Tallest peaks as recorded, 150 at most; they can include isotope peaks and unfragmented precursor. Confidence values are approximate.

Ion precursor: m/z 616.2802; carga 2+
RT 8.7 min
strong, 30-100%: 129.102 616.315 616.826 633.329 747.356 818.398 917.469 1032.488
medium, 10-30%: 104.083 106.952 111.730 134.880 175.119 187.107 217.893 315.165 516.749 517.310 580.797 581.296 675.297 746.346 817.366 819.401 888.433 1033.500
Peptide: DVEAAAEAGNER
Chance of being right: 90%
Theoretical neutral mass: 1230.5477 Da; Precursor error: -1.5 ppm; Organism: Eubacterium maltosivorans; Precursor neutral mass: 1230.546 Da
Interpreted peaks: y1 at 175.12, a2 at 187.11, y6 at 675.30, y7 at 746.35, y8 at 817.37, y9 at 888.43
Likely interfering peptide: AKDVADDVKDR/2 at m/z 616.32, with b3 at 315.17, y4 at 517.31, y7 at 818.40, y8 at 917.47, y9 at 1032.49

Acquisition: Material from Eubacterium maltosivorans was analysed. The sample: material: cells; medium: basal medium with 2.5 g/L peptone and 2.5 g/L yeast extract; treatment: choline; dose: 20 mM; time: late exponential phase. For digestion, trypsin was used. Recorded with HCD fragmentation (instrument: Orbitrap Exploris 480).